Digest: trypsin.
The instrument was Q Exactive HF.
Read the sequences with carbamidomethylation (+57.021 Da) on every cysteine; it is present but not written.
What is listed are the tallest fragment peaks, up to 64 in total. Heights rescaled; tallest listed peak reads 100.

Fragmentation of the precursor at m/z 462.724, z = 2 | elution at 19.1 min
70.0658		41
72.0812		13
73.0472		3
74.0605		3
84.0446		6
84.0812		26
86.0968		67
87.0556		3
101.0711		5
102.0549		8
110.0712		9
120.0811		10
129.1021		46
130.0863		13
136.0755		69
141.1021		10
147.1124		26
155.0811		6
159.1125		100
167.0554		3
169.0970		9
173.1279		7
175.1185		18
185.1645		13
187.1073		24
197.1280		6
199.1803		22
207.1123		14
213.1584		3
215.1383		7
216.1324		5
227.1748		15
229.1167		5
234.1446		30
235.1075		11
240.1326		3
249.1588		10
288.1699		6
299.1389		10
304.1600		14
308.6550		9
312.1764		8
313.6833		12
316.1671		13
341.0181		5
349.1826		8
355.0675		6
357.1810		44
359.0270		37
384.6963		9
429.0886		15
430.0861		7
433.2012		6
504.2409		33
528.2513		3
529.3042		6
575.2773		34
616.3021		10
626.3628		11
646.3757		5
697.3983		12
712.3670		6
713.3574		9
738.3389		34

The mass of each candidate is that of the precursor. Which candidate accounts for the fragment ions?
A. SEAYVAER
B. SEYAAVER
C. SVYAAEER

Answer: C
In terms of matched b and y ions, the counts are 2 for A, 2 for B and 7 for C.

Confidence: 99%
Peaks accounted for: 175.1185 = y1 | 304.1600 = y2 | 433.2012 = y3 | 504.2409 = y4 | 575.2773 = y5 | 738.3389 = y6 | 187.1073 = b2 | 169.0970 = b2-H2O | 159.1125 = a2 | 72.0812 = imm V | 84.0446 = imm E-H2O | 102.0549 = imm E | 136.0755 = imm Y